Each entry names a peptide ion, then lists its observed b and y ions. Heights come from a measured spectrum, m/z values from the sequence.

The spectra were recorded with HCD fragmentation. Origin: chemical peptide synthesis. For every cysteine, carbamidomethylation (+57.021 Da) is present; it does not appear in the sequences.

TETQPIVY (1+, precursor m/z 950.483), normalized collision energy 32
182.081 95 y1
231.098 999 b2
281.150 599 y2
332.145 285 b3
394.234 27 y3
460.204 195 b4
491.286 617 y4
557.257 147 b5
670.341 107 b6
769.409 60 b7

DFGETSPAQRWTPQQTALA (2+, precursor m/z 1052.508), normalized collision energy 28
203.139 108 y2
263.103 120 b2
320.124 125 b3
375.224 24 y4
449.167 109 b4
503.282 32 y5
550.214 82 b5
631.341 11 y6
637.246 107 b6
688.815 25 b12^2
728.394 399 y7
737.341 19 b13^2
801.371 37 b14^2
829.441 45 y8
865.400 60 b15^2
915.924 77 b16^2
951.442 68 b17^2
1007.984 33 b18^2
1089.496 114 b10
1171.622 79 y10
1275.575 109 b11
1299.680 44 y11
1370.718 14 y12
1376.623 999 b12
1467.770 273 y13
1554.802 84 y14
1601.734 117 b14
1655.850 41 y15
1729.793 64 b15
1901.878 15 b17

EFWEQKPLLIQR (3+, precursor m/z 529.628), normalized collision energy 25
175.119 34 y1
277.118 33 b2
303.178 45 y2
370.245 83 y6^2
416.262 133 y3
434.292 114 y7^2
498.322 54 y8^2
529.346 999 y4
562.843 160 y9^2
642.430 18 y5
655.883 359 y10^2
739.482 163 y6

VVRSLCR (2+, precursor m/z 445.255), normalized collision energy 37
175.119 999 y1
199.144 152 b2
268.136 21 y4^2
335.150 27 y2
346.187 142 y5^2
355.245 140 b3
395.721 64 y6^2
442.277 108 b4
448.234 95 y3
535.266 493 y4
555.361 200 b5
715.392 91 b6

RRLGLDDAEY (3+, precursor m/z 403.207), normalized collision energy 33
157.108 5 b2^2
182.081 216 y1
242.161 8 b4^2
298.703 11 b5^2
313.210 5 b2
356.217 221 b6^2
413.730 999 b7^2
449.249 130 b8^2
513.770 102 b9^2
711.426 7 b6
826.453 6 b7
897.490 8 b8

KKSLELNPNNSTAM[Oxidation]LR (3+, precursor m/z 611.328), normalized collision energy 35
129.102 690 b2^2
175.119 379 y1
257.197 201 b2
288.203 253 y2
304.165 32 y5^2
344.229 57 b3
407.245 77 b7^2
435.238 240 y3
455.771 109 b8^2
457.313 115 b4
461.724 46 y8^2
506.276 608 y4
510.251 532 y9^2
512.793 57 b9^2
569.814 46 b10^2
586.356 336 b5
607.323 778 y5
694.355 796 y6
699.440 399 b6
808.398 799 y7
813.483 999 b7
922.441 292 y8
1019.494 173 y9
1024.579 69 b9

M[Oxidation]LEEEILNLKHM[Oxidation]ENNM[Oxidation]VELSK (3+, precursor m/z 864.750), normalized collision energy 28
147.113 171 y1
234.145 180 y2
261.127 943 b2
347.229 146 y3
390.169 645 b3
476.271 190 y4
519.212 115 b4
648.255 261 b5
682.303 219 y11^2
746.350 225 y12^2
802.892 142 y13^2
836.418 194 y7
859.914 400 y14^2
916.456 598 y15^2
972.998 388 y16^2
1037.519 388 y17^2
1079.504 130 y9
1102.040 658 y18^2
1166.562 999 y19^2
1223.104 248 y20^2
1226.539 134 y10
1363.598 262 y11